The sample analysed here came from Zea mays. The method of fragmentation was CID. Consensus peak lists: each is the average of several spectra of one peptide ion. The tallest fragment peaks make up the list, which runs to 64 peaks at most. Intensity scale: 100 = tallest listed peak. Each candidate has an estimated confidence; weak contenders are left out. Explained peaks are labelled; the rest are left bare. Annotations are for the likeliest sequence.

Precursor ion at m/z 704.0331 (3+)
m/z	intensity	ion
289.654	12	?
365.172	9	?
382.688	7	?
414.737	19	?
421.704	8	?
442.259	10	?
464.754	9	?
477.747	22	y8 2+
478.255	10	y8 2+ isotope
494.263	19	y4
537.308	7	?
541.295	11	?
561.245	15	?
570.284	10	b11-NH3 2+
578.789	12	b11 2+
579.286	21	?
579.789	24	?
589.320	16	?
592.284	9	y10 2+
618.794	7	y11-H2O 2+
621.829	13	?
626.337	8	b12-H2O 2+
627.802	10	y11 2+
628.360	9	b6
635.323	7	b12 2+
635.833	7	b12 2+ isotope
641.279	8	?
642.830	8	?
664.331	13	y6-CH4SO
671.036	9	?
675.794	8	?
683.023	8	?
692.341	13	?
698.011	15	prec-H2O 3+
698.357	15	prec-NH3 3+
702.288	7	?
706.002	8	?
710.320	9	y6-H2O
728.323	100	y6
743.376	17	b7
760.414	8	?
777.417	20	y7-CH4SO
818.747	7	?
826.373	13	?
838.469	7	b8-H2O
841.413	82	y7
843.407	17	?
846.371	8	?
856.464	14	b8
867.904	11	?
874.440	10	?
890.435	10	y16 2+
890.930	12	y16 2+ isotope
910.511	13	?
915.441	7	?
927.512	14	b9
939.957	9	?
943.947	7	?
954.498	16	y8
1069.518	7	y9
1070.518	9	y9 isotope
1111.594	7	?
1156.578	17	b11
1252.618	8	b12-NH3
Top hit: TTKPSLDLANDILSM[+15.9949]FTAR - 0.99
Modifications: oxidation on M15
Matched intensity: 59%
Bond coverage: 10 of 18
Residues the ladder does not order: T1-K3, P4-L6, S14-M15, F16-R19